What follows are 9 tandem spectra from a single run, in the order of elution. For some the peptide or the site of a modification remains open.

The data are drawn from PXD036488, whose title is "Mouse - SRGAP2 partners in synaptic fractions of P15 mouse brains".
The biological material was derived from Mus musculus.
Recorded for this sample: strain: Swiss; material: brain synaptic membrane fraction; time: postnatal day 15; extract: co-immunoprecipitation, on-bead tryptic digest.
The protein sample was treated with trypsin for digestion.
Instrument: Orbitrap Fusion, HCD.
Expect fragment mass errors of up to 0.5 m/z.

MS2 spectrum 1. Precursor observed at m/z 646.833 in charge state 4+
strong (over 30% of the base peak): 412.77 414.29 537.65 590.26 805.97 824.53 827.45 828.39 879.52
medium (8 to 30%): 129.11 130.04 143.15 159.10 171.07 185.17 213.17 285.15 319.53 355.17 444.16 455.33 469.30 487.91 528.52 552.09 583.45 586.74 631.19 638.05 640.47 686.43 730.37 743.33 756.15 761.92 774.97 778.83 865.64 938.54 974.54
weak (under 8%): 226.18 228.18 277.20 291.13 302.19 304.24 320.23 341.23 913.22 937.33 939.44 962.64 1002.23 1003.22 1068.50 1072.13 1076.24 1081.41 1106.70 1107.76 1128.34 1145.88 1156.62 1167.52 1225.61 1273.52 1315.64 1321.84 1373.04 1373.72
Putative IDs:
1) ARTDHGADIVSRPPHFPGGPSLGSR (prob. 0.99)
Peak assignments:
* 730.37 = y8
* 827.45 = y9
* 974.54 = y10
* 774.97 = y15++
* 938.54 = y18++
* 228.18 = b2
* 444.16 = b4
* 291.13 = b5++
* 355.17 = b7++
* 412.77 = b8++
* 937.33 = b9
* 469.30 = b9++
* 640.47 = b12++
* 805.97 = b15++
* 537.65 = b15+++
* 879.52 = b16++
* 586.74 = b16+++
* 756.15 = b22+++
* 302.19 = y3-NH3
* 319.53 = b6++ or y3
* 414.29 = y9++ or y4-H2O
* 487.91 = y10++ or y14+++
* 638.05 = b18+++ or b6
* 824.53 = y16++ or b8
* 828.39 = y9 isotope

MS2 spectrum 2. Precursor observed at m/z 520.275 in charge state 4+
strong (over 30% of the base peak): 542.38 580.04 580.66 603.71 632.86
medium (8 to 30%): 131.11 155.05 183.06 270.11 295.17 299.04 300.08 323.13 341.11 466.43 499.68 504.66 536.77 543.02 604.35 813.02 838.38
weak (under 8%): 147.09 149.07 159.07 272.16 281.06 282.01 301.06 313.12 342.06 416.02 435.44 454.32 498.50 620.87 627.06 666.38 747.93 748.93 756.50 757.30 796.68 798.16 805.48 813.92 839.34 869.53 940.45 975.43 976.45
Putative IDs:
1) [Gln->pyro-Glu]-QASALIDRPAPHFERTASK (prob. 0.99)
Peak assignments:
* 147.09 = y1
* 975.43 = y8
* 536.77 = y9++
* 466.43 = y12+++
* 756.50 = y13++
* 504.66 = y13+++
* 813.02 = y14++
* 542.38 = y14+++
* 869.53 = y15++
* 580.04 = y15+++
* 603.71 = y16+++
* 632.86 = y17+++
* 183.06 = b2
* 270.11 = b3
* 341.11 = b4
* 454.32 = b5
* 323.13 = b4-H2O
* 155.05 = a2
* 313.12 = a4
* 838.38 = y7 or b8
* 976.45 = y8 isotope

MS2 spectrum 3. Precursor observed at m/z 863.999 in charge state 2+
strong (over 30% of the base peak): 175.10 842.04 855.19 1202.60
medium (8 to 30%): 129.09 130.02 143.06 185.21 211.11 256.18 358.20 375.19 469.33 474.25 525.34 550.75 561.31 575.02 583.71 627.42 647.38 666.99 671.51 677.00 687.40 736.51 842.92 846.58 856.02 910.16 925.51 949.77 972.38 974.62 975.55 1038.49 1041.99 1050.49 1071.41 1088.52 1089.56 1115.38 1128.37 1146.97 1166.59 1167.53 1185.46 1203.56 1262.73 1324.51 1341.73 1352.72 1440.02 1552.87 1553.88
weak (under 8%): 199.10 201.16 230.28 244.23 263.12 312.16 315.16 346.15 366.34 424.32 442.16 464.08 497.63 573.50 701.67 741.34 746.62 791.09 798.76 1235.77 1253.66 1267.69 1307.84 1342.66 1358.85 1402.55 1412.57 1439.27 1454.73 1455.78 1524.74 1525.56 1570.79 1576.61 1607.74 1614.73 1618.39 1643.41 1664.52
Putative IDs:
1) AALLRNNTALQSVSLR (prob. 0.99)
Peak assignments:
* 175.10 = y1
* 375.19 = y3
* 474.25 = y4
* 561.31 = y5
* 974.62 = y9
* 1088.52 = y10
* 1202.60 = y11
* 1358.85 = y12
* 143.06 = b2
* 256.18 = b3
* 525.34 = b5
* 925.51 = b9
* 1038.49 = b10
* 1166.59 = b11
* 1253.66 = b12
* 627.42 = b12++
* 1352.72 = b13
* 677.00 = b13++
* 1552.87 = b15
* 358.20 = y3-NH3
* 1341.73 = y12-NH3
* 1454.73 = y13-NH3
* 1235.77 = b12-H2O
* 736.51 = y13++ or b7-NH3
* 855.19 = prec-H2O++
* 975.55 = y9 isotope
* 1203.56 = y11 isotope
* 1342.66 = y12-NH3 isotope
* 1455.78 = y13-NH3 isotope
* 1553.88 = b15 isotope

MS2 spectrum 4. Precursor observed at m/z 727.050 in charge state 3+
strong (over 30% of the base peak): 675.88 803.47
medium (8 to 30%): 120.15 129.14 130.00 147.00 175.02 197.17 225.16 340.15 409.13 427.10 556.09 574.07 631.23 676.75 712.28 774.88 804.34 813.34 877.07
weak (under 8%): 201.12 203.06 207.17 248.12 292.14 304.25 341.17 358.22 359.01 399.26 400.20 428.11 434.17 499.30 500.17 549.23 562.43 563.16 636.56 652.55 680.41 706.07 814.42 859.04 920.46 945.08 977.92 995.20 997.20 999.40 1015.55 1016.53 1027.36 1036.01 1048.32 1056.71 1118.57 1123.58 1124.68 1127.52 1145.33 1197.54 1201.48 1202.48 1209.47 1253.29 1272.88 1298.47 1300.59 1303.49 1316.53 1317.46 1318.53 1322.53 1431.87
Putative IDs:
1) [Gln->pyro-Glu]-QIDSFGVVPESGSLKSPHRR (prob. 0.99)
Peak assignments:
* 175.02 = y1
* 1124.68 = y10
* 675.88 = y12++
* 774.88 = y14++
* 803.47 = y15++
* 877.07 = y16++
* 920.46 = y17++
* 977.92 = y18++
* 225.16 = b2
* 340.15 = b3
* 427.10 = b4
* 574.07 = b5
* 631.23 = b6
* 409.13 = b4-H2O
* 556.09 = b5-H2O
* 712.28 = b7-H2O
* 197.17 = a2
* 120.15 = imm(F)
* 428.11 = b4 isotope

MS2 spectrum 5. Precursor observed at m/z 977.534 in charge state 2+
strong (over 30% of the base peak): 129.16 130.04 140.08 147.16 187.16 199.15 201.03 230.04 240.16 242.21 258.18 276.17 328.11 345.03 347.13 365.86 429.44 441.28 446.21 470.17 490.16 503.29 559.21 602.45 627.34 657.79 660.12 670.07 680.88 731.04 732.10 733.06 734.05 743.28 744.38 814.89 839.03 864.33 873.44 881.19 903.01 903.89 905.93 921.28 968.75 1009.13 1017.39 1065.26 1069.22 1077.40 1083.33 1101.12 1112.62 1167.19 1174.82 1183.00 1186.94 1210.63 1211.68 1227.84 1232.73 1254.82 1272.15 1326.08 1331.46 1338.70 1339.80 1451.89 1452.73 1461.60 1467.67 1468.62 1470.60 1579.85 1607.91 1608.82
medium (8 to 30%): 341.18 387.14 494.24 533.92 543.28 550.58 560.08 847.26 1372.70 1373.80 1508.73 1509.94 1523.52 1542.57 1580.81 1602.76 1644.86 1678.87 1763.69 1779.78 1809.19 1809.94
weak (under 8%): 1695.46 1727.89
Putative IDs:
1) LINELNEREVQLGVAEK (prob. 0.99)
Peak assignments:
* 147.16 = y1
* 276.17 = y2
* 347.13 = y3
* 446.21 = y4
* 503.29 = y5
* 744.38 = y7
* 1727.89 = y15
* 921.28 = y16++
* 341.18 = b3
* 470.17 = b4
* 1210.63 = b10
* 1338.70 = b11
* 1451.89 = b12
* 1508.73 = b13
* 1607.91 = b14
* 1678.87 = b15
* 199.15 = a2
* 968.75 = prec-H2O++
* 1452.73 = b12 isotope
* 1608.82 = b14 isotope

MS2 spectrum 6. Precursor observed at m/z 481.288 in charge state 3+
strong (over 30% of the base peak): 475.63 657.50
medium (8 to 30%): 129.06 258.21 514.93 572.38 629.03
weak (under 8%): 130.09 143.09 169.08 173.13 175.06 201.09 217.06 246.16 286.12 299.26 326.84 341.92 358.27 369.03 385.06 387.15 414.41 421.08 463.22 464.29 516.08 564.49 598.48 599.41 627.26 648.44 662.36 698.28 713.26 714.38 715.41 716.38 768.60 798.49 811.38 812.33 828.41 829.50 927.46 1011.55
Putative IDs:
1) VKETGVTLVSRPR (prob. 0.80)
2) KVETGVTLVSRPR (prob. 0.05)
The order of two neighbouring residues is in doubt.
Peak assignments for the leading candidate:
* 175.06 = y1
* 715.41 = b7
* 358.27 = b7++
* 698.28 = b7-NH3
* 258.21 = b5++ or y4++
* 514.93 = b5 or y4
* 716.38 = b7 isotope

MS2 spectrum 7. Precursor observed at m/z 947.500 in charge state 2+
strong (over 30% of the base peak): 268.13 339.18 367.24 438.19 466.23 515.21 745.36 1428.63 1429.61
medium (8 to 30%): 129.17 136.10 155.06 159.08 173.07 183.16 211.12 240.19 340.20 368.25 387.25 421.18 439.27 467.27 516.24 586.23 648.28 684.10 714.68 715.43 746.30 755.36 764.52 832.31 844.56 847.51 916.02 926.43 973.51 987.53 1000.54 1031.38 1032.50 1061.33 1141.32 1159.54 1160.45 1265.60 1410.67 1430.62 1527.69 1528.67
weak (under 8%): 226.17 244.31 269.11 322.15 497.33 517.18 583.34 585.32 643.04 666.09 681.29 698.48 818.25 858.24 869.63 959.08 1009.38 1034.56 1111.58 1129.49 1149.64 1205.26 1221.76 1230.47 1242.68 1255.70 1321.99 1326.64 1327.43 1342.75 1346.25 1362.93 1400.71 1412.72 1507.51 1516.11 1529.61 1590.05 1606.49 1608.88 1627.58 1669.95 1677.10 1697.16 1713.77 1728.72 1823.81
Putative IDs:
1) GPIVVPTAGEEVPGNSGSVK (prob. 0.99)
Peak assignments:
* 648.28 = y7
* 745.36 = y8
* 844.56 = y9
* 973.51 = y10
* 1159.54 = y12
* 1230.47 = y13
* 1428.63 = y15
* 714.68 = y15++
* 1527.69 = y16
* 155.06 = b2
* 268.13 = b3
* 367.24 = b4
* 466.23 = b5
* 1149.64 = b12
* 129.17 = y1-H2O
* 1410.67 = y15-H2O
* 755.36 = y16-H2O++
* 1608.88 = y17-H2O
* 1400.71 = b15-NH3
* 240.19 = a3
* 339.18 = a4
* 438.19 = a5
* 764.52 = y16++ or a9
* 368.25 = b4 isotope
* 467.27 = b5 isotope
* 746.30 = y8 isotope
* 1429.61 = y15 isotope
* 1528.67 = y16 isotope

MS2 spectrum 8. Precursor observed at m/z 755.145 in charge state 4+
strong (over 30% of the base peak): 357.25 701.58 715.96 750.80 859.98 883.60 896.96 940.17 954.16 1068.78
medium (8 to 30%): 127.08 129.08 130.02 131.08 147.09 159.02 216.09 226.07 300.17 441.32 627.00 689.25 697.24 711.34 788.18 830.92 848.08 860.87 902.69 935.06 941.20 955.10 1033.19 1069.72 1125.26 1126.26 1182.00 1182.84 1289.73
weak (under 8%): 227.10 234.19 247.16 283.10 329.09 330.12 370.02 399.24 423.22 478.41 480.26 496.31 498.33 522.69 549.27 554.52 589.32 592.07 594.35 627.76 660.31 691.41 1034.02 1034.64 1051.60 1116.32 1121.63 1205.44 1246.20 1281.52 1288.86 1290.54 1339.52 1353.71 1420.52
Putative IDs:
1) SAGPQSQLLASVIAEKSRSPSTESQLMSK (prob. 0.99)
Peak assignments:
* 147.09 = y1
* 234.19 = y2
* 478.41 = y4
* 554.52 = y10++
* 522.69 = y14+++
* 848.08 = y15++
* 883.60 = y16++
* 940.17 = y17++
* 660.31 = y18+++
* 1033.19 = y19++
* 689.25 = y19+++
* 1068.78 = y20++
* 1125.26 = y21++
* 1182.00 = y22++
* 788.18 = y22+++
* 830.92 = y23+++
* 859.98 = y24+++
* 902.69 = y25+++
* 935.06 = y26+++
* 954.16 = y27+++
* 159.02 = b2
* 216.09 = b3
* 441.32 = b5
* 129.08 = y1-H2O
* 130.02 = y1-NH3
* 1116.32 = y21-H2O++
* 423.22 = b5-H2O
* 1121.63 = b12-H2O
* 627.00 = b13++ or y17+++
* 750.80 = prec-H2O++++

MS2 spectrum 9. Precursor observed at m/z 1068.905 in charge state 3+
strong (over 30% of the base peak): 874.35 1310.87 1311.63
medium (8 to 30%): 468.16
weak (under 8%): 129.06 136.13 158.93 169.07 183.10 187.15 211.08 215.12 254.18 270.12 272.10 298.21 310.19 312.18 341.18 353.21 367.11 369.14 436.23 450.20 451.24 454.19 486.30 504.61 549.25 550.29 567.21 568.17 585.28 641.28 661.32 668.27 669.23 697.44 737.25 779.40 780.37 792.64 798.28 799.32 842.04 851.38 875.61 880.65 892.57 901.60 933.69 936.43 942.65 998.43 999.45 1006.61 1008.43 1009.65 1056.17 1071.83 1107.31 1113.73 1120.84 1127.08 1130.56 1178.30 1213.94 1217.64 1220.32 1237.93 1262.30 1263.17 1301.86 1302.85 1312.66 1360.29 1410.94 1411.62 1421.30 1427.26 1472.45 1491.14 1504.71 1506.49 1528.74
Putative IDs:
1) VATLTVPPAEDVQPSAQQLELLELEMRAR (prob. 0.90)
Peak assignments:
* 942.65 = y16++
* 1056.17 = y18++
* 1213.94 = y21++
* 1262.30 = y22++
* 1310.87 = y23++
* 874.35 = y23+++
* 1360.29 = y24++
* 1410.94 = y25++
* 272.10 = b3
* 486.30 = b5
* 585.28 = b6
* 1301.86 = y23-H2O++
* 254.18 = b3-H2O
* 468.16 = b5-H2O